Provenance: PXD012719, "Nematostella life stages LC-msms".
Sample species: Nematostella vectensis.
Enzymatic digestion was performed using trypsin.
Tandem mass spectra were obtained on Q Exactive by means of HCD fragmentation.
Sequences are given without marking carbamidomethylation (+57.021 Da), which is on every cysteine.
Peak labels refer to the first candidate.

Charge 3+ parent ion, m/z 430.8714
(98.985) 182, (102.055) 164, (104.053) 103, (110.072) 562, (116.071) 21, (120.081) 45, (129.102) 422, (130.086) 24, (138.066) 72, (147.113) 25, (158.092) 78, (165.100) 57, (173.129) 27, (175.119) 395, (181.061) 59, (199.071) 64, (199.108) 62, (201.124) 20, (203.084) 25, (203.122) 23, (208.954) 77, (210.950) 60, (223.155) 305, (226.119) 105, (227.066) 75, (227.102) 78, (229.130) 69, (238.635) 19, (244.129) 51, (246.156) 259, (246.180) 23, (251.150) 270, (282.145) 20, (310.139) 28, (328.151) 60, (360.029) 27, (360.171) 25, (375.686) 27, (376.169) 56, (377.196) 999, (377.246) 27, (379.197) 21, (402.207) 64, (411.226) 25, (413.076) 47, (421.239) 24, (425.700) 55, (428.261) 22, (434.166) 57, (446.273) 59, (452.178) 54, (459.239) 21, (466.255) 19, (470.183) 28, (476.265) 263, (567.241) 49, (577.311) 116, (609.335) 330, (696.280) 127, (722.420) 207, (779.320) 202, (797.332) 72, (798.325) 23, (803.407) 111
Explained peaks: a1 102.055 | immonium M 104.053 | y1-NH3 158.092 | int. TV-CO 173.129 | y1 175.119 | int. PE-CO 199.108 | int. TV 201.124 | int. MA 203.084 | b2-H2O 227.066 | int. PE 227.102 | y2-NH3 229.130 | y4²⁺ 238.635 | int. DK 244.129 | y2 246.156 | int. PET-H2O 310.139 | int. PET 328.151 | y3-NH3 360.171 | y3 377.196 | y7²⁺ 402.207 | y4-NH3 459.239 | y8²⁺ 466.255 | b4-H2O 470.183 | y4 476.265 | b5-H2O 567.241 | y5 577.311 | b6-H2O 696.280 | b7-H2O 797.332 | y7 803.407
Call: EDDKPETVMAR
Estimated confidence: 99%
Modifications: none | Protein match: GTP:AMP phosphotransferase, mitochondrial (NEMVEDRAFT_v1g184404, A7S170) | Position in protein: 149-159 | Protein's organism: Nematostella vectensis